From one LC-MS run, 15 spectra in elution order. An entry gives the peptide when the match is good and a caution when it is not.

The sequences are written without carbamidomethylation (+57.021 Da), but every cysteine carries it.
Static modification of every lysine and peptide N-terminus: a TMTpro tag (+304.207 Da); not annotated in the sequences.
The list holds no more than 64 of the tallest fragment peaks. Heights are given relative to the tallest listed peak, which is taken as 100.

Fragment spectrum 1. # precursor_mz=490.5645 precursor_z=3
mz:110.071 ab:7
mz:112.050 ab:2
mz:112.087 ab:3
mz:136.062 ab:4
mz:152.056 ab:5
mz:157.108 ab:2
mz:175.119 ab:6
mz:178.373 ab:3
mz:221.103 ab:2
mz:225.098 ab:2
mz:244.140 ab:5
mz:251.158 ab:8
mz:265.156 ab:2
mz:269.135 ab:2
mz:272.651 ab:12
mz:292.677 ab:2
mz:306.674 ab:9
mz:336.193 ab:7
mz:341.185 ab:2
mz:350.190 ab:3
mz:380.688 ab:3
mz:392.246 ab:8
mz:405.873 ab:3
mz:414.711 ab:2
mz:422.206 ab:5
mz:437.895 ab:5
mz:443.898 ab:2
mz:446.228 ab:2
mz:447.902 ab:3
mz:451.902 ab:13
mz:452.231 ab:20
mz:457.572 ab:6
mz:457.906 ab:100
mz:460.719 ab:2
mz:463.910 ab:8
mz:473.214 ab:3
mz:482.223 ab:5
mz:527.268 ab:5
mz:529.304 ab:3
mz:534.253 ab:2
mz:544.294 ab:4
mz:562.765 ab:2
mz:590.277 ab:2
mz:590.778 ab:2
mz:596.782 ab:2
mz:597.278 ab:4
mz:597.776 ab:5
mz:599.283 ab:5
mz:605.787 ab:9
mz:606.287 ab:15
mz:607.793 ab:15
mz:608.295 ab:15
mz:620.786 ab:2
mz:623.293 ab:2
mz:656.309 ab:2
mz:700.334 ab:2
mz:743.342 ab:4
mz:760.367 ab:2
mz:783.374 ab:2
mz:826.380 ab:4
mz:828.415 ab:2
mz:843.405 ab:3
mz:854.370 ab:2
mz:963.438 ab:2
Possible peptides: no reliable match
Measured neutral mass: 1468.672 Da

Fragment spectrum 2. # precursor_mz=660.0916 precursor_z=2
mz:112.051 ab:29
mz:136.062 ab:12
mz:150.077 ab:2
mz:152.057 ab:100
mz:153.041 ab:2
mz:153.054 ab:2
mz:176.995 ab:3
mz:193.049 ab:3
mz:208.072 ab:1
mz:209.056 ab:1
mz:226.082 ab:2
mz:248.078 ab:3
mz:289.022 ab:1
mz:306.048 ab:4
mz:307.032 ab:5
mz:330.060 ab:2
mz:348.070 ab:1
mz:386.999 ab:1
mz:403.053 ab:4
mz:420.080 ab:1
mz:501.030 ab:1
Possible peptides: not identified
Measured neutral mass: 1318.169 Da

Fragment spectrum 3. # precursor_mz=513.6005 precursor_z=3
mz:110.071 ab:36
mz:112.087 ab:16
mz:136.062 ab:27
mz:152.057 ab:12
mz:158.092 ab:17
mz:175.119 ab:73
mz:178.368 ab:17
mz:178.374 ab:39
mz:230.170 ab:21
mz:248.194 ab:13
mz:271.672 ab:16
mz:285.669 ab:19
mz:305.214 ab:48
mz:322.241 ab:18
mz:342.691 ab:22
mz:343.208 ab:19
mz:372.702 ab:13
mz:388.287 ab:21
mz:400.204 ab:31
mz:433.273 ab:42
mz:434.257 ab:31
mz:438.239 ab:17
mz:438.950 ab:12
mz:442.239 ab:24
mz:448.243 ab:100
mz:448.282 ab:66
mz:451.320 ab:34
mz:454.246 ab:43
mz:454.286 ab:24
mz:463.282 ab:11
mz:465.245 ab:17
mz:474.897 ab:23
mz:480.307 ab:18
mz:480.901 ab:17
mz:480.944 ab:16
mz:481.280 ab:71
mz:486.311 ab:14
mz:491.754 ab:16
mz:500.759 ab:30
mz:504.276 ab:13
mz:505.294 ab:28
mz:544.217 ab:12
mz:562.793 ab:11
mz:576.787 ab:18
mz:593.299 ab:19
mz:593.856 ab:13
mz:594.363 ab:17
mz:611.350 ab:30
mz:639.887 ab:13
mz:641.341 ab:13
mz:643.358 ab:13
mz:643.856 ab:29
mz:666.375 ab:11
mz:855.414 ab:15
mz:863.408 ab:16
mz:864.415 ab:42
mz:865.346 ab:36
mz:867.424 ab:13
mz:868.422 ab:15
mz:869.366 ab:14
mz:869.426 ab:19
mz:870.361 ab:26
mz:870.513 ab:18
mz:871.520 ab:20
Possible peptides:
#1 QHNDECK | 80%
#2 another sequence or form | 20%
Measured neutral mass: 1537.780 Da
Ion assignments: 110.071 (imm(H)), 285.669 (b2^2+), 305.214 (cleaved tag), 342.691 (b3^2+), 400.204 (b4^2+), 433.273 (b1), 451.320 (y1), 611.350 (y2), 855.414 (y4)

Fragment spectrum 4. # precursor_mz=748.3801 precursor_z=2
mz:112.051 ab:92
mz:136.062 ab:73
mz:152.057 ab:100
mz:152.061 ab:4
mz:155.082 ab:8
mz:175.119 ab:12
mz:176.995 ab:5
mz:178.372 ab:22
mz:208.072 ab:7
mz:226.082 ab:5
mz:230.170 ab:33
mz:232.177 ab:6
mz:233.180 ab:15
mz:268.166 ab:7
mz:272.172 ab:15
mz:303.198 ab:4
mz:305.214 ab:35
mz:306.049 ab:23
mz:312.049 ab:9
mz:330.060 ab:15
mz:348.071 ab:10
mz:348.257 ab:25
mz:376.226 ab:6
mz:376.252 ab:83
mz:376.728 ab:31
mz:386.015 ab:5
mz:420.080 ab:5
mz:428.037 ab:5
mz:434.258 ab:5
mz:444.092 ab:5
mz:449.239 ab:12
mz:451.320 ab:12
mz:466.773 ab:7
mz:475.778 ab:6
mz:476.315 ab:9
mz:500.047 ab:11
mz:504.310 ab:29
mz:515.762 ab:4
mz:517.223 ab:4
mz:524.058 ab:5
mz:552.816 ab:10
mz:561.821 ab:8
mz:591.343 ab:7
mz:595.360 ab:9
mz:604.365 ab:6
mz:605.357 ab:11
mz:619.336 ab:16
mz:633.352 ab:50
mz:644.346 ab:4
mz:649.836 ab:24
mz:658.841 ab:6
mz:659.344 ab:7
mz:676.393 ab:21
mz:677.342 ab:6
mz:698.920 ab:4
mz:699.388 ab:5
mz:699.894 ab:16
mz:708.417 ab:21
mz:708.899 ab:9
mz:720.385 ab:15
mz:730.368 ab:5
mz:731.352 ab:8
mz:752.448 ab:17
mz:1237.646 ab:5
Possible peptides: no peptide assigned
Measured neutral mass: 1494.746 Da

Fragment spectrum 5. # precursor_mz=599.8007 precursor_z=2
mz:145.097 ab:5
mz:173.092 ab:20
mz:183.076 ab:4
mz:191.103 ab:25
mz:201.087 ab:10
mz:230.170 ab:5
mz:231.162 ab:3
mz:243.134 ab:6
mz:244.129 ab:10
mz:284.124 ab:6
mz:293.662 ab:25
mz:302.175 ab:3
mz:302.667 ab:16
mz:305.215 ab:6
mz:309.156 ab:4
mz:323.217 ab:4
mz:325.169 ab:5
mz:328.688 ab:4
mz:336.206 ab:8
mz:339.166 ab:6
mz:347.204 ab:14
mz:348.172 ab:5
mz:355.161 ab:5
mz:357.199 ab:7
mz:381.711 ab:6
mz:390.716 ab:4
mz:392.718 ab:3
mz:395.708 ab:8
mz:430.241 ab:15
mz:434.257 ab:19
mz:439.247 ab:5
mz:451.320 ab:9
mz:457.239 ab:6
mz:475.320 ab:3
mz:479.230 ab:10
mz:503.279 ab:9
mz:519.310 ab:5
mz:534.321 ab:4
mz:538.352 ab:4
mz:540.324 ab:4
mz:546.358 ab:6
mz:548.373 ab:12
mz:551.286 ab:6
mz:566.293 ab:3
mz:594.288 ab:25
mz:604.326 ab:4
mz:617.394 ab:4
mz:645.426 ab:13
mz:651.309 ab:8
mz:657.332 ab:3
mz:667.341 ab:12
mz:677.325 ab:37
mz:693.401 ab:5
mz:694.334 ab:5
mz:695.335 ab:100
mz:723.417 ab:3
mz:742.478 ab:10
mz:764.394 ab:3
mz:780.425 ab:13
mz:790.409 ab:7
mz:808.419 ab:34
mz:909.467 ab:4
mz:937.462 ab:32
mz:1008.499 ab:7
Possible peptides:
#1 ECTIEATA | 99%
Intensity explained: 55%
Organism: Mus musculus
Measured neutral mass: 1197.587 Da
Residues whose order the peaks leave open: T7-A8
Ion assignments: 173.092 (y2-H2O), 183.076 (int(EA-H2O)), 191.103 (y2), 201.087 (int(EA)), 243.134 (int(IE)), 244.129 (y3-H2O), 305.215 (cleaved tag), 434.257 (b1), 566.293 (a2), 594.288 (b2), 667.341 (a3), 677.325 (b3-H2O), 695.335 (b3), 780.425 (a4), 790.409 (b4-H2O), 808.419 (b4), 909.467 (a5), 937.462 (b5), 1008.499 (b6)

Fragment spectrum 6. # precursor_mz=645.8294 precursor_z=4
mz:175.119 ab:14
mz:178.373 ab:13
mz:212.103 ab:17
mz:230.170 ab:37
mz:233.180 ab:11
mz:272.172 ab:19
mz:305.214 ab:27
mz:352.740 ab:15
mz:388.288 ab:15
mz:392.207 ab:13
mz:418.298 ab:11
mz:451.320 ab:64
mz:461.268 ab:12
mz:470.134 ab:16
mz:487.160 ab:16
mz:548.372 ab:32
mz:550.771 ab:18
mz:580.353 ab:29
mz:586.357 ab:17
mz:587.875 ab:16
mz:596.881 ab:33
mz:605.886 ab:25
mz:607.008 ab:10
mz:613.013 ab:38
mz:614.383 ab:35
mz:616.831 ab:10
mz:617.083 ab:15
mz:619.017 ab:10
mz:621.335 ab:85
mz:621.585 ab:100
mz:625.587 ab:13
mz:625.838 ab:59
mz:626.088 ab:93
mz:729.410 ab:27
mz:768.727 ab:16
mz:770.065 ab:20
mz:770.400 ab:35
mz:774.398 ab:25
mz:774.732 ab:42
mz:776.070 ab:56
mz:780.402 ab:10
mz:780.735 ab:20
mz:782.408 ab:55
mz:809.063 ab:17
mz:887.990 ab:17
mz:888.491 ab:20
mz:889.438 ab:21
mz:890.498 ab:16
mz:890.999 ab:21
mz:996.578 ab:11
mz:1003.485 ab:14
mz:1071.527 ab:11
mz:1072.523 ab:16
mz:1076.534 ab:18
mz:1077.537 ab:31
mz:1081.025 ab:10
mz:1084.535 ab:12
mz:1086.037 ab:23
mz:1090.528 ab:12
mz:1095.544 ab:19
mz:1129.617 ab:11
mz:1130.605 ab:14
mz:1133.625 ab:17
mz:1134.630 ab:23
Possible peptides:
#1 SS(+79.97)KCCCIYEKPR | 45%
#2 S(+79.97)SKCCCIYEKPR | 35%
#3 SSKCCCIY(+79.97)EKPR | 10%
Organism: Mus musculus
Measured neutral mass: 2579.288 Da
Ion assignments under the best match: 175.119 (y1), 272.172 (y2), 305.214 (cleaved tag), 352.740 (y3^2+), 461.268 (b2-H3PO4), 621.335 (prec-H3PO4^4+), 621.585 (prec-H3PO4^4+ 13C), 996.578 (y5), 1086.037 (y11-H2O^2+)

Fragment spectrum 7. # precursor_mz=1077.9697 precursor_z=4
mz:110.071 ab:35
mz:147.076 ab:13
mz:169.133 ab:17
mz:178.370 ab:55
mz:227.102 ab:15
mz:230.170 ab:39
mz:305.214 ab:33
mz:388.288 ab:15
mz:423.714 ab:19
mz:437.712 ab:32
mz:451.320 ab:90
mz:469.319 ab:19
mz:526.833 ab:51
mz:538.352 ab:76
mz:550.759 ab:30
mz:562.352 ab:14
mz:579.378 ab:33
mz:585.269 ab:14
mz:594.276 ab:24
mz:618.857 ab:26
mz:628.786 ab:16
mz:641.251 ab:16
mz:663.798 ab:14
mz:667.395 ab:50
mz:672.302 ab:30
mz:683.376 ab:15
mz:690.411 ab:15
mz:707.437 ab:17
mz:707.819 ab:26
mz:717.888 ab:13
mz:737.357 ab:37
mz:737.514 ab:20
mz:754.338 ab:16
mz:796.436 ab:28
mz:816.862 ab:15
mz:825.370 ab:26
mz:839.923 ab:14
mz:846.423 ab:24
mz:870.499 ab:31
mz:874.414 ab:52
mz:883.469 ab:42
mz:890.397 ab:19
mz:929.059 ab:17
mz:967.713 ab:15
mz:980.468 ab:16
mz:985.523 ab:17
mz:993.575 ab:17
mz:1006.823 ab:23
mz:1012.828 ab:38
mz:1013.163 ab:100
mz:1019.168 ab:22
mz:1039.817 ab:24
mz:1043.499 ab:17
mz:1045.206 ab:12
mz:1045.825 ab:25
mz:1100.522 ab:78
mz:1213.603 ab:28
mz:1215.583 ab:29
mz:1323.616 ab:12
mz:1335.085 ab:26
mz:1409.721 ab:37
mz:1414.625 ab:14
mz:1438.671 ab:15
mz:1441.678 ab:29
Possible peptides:
#1 SQGCHPES(+79.97)SSAPSS(+79.97)PDALHTDTADPVLGCSEESK | 35%
#2 SQGCHPESS(+79.97)SAPSS(+79.97)PDALHTDTADPVLGCSEESK | 25%
#3 SQGCHPES(+79.97)SSAPS(+79.97)SPDALHTDTADPVLGCSEESK | 5%
#4 SQGCHPESS(+79.97)SAPS(+79.97)SPDALHTDTADPVLGCSEESK | 5%
#5 another sequence or form | 30%
Measured neutral mass: 4307.850 Da
Ion assignments under the best match: 110.071 (imm(H)), 227.102 (int(PE)), 305.214 (cleaved tag), 437.712 (b5^2+), 451.320 (y1), 538.352 (y2), 550.759 (b7^2+), 585.269 (b8-H3PO4^2+), 628.786 (b9-H3PO4^2+), 667.395 (y3), 672.302 (b10-H3PO4^2+), 707.819 (b11-H3PO4^2+), 737.357 (b4), 796.436 (y4), 839.923 (y13-H2O^2+), 846.423 (a5), 874.414 (b5), 883.469 (y5), 1043.499 (y6), 1213.603 (y8), 1409.721 (y10), 1414.625 (b11-H3PO4)

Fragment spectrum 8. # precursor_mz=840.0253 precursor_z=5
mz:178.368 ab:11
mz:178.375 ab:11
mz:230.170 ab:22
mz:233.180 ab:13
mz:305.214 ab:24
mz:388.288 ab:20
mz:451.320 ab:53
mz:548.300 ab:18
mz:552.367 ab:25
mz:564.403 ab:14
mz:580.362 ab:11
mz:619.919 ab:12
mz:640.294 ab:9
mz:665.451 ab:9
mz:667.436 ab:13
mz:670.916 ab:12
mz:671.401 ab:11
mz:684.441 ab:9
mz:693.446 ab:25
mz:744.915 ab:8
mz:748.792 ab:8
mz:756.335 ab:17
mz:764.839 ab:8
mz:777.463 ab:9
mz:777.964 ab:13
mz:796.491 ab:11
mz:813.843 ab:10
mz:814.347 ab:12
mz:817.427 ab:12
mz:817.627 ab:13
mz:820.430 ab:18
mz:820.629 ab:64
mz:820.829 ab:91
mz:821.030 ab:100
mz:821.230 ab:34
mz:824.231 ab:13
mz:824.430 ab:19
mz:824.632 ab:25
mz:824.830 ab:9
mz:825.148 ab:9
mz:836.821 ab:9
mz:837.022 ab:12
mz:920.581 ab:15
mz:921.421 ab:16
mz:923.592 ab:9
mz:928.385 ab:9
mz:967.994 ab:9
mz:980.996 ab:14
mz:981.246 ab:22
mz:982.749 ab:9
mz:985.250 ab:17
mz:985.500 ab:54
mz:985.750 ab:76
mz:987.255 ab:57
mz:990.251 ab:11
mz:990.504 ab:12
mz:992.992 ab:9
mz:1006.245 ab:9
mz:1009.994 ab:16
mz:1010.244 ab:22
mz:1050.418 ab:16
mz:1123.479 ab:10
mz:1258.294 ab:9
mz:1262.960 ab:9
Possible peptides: no confident match
Measured neutral mass: 4195.090 Da

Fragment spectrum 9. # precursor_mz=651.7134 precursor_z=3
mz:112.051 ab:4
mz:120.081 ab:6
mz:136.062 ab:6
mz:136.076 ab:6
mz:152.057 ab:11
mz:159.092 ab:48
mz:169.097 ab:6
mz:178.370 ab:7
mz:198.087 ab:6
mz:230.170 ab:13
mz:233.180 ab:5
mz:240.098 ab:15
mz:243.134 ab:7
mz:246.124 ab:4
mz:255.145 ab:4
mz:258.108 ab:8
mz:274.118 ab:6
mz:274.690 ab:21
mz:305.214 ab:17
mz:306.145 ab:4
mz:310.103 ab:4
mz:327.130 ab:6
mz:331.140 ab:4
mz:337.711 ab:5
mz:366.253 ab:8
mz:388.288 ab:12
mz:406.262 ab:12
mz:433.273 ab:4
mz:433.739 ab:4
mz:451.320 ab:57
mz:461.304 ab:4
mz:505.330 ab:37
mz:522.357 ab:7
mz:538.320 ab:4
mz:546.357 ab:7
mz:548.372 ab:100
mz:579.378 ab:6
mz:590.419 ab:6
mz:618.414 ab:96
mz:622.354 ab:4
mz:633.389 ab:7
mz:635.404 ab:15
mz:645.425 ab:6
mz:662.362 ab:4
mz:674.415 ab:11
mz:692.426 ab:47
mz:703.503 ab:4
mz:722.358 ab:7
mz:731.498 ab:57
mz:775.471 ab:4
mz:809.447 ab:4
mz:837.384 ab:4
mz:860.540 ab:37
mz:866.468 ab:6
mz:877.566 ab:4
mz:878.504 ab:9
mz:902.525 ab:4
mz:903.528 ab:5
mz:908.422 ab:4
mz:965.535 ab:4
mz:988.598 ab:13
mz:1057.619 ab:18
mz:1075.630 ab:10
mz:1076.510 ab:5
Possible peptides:
#1 TVIIEQSWGSPK | 99%
Intensity explained: 76%
Organism: Mus musculus
Measured neutral mass: 1952.118 Da
Residues whose order the peaks leave open: none
Ion assignments: 159.092 (imm(W)), 240.098 (int(EQ-H2O)), 243.134 (int(IE)), 246.124 (int(SW-CO)), 258.108 (int(EQ)), 274.118 (int(SW)), 274.690 (y2^2+), 305.214 (cleaved tag), 331.140 (int(SWG)), 337.711 (y4-H2O^2+), 406.262 (b1), 451.320 (y1), 505.330 (b2), 548.372 (y2), 590.419 (a3), 618.414 (b3), 635.404 (y3), 674.415 (y4-H2O), 692.426 (y4), 703.503 (a4), 731.498 (b4), 860.540 (b5), 878.504 (y5), 965.535 (y6), 988.598 (b6), 1057.619 (b7-H2O), 1075.630 (b7)

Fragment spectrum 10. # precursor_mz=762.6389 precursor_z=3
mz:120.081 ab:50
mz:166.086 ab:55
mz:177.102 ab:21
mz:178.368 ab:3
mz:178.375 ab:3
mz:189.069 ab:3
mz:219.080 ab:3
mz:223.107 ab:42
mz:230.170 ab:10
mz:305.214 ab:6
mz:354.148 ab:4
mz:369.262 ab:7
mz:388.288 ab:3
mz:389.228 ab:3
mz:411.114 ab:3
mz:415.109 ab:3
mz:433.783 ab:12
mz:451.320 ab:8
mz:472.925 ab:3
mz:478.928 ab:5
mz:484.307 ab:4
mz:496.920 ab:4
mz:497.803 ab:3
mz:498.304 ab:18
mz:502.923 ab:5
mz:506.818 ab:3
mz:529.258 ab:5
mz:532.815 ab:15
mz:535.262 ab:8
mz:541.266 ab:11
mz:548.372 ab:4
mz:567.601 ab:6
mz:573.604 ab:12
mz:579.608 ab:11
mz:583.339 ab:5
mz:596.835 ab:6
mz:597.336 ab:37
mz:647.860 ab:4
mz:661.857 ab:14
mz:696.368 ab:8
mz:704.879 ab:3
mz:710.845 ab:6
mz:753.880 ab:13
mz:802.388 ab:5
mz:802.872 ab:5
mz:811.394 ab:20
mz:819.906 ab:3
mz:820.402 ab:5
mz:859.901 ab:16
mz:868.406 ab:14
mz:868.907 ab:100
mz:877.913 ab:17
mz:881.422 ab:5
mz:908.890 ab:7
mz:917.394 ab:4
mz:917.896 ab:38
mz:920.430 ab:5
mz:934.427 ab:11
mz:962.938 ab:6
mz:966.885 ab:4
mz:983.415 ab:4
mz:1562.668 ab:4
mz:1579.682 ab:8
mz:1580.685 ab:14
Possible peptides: no confident match
Measured neutral mass: 2284.895 Da

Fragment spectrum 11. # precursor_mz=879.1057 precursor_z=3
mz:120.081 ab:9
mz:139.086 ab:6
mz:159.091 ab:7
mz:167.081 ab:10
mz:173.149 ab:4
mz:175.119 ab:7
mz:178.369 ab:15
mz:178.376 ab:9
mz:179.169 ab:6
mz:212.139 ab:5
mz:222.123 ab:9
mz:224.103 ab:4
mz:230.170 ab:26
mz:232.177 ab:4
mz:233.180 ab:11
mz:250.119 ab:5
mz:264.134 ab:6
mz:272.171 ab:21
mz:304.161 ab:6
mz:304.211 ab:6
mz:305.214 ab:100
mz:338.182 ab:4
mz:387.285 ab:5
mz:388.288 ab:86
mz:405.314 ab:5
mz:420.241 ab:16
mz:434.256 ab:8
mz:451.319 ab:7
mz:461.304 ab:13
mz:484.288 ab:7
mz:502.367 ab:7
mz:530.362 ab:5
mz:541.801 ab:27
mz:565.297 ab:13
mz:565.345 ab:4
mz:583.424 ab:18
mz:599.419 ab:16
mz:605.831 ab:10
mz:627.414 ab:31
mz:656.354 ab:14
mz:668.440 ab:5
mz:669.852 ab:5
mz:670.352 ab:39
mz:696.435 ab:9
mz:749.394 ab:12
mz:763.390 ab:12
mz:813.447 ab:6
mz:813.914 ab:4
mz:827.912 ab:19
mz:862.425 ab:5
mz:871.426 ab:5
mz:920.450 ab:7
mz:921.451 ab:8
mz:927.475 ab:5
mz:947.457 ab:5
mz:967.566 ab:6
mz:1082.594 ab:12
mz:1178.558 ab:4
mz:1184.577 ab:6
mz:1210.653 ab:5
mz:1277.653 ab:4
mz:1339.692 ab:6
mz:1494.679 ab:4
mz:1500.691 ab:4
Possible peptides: none found
Measured neutral mass: 2634.295 Da

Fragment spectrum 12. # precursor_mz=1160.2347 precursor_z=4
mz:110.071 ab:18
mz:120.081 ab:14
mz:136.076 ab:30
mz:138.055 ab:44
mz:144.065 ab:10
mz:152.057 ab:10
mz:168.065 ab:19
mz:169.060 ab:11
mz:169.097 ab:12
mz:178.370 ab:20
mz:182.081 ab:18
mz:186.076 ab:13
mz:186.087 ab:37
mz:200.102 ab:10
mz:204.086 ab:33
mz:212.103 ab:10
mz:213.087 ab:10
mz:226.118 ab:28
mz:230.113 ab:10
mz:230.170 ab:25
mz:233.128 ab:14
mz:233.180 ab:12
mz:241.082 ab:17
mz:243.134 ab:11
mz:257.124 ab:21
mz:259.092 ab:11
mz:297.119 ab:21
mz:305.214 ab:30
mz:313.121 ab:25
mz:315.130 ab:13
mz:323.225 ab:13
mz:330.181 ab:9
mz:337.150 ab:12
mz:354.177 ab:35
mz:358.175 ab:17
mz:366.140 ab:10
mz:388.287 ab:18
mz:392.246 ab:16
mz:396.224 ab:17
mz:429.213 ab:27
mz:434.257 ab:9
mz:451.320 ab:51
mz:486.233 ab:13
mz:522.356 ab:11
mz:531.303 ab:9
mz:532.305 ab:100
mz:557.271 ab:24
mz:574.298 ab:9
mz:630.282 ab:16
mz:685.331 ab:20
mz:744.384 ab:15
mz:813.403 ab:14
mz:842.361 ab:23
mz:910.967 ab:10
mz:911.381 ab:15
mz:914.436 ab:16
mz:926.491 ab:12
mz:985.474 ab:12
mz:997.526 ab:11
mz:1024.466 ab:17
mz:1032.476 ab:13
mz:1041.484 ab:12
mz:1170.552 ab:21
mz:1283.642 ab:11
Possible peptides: no reliable match
Measured neutral mass: 4636.910 Da

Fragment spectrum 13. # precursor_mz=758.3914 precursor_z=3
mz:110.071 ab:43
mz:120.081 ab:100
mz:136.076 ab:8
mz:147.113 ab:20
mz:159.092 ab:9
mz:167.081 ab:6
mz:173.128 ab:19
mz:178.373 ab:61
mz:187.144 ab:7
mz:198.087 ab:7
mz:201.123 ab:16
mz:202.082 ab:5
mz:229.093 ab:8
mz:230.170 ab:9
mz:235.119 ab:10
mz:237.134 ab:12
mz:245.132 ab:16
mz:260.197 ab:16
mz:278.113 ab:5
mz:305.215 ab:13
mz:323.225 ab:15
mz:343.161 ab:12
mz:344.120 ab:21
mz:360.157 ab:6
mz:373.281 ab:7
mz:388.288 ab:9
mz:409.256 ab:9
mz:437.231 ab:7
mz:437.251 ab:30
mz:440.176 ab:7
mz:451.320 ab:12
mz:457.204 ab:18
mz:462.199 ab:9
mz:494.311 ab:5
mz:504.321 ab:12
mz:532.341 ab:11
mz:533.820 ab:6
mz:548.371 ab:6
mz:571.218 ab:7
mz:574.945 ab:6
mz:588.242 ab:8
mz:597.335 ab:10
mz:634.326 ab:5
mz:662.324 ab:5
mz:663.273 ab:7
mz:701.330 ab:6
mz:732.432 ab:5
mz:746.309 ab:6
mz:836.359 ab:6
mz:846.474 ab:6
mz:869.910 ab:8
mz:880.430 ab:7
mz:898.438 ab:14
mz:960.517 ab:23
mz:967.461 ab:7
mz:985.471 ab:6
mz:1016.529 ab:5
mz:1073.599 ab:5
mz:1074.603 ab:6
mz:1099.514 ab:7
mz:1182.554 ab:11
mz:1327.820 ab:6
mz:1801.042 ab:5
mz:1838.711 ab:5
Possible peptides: unassigned
Measured neutral mass: 2272.152 Da

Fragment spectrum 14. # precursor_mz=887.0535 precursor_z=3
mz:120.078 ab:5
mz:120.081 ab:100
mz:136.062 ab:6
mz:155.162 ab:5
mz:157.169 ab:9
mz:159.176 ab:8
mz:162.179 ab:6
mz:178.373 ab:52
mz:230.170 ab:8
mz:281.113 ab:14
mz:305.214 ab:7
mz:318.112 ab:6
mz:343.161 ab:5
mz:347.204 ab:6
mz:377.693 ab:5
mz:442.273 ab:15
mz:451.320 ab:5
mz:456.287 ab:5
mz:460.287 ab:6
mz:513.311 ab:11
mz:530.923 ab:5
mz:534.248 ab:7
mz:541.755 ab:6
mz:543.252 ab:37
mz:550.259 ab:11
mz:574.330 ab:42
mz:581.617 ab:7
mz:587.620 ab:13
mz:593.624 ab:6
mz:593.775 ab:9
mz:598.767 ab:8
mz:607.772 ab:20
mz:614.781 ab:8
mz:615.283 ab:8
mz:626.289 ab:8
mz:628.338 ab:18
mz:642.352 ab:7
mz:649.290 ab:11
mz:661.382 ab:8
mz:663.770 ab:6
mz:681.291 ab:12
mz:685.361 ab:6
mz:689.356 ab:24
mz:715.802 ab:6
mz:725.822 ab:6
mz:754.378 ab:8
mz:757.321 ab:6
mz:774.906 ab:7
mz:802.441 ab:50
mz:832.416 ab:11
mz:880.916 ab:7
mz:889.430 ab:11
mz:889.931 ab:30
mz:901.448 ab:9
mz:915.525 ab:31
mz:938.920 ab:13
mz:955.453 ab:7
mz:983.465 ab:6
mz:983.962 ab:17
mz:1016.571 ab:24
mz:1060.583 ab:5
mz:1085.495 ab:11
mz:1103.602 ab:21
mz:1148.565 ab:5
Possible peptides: no reliable match
Measured neutral mass: 2658.139 Da

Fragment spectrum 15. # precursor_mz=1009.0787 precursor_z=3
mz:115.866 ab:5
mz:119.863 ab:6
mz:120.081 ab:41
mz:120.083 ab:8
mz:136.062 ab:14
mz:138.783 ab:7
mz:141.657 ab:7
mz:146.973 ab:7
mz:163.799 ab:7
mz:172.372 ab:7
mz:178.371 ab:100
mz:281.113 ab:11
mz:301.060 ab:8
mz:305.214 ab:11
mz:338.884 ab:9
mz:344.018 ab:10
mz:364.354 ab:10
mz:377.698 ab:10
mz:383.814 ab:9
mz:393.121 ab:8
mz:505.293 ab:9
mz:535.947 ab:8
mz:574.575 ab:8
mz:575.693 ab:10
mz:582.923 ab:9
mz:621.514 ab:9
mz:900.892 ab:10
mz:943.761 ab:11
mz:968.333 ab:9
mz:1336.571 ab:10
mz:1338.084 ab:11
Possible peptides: no peptide assigned
Measured neutral mass: 3024.214 Da

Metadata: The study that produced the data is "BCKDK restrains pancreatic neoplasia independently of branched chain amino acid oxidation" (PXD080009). Species sampled: Mus musculus. Pancreas ground under liquid nitrogen, lysed with SDC, S-trap tryptic digestion, TMTpro 16-plex labelling, Fe-NTA phosphopeptide enrichment, nanoLC Orbitrap Fusion Lumos with FAIMS, DDA hrMS2. Recorded for this sample: material: pancreas tissue; extract: phosphopeptide enrichment (Fe-NTA). Proteolysis: trypsin. Data were collected with HCD fragmentation on Orbitrap Fusion Lumos.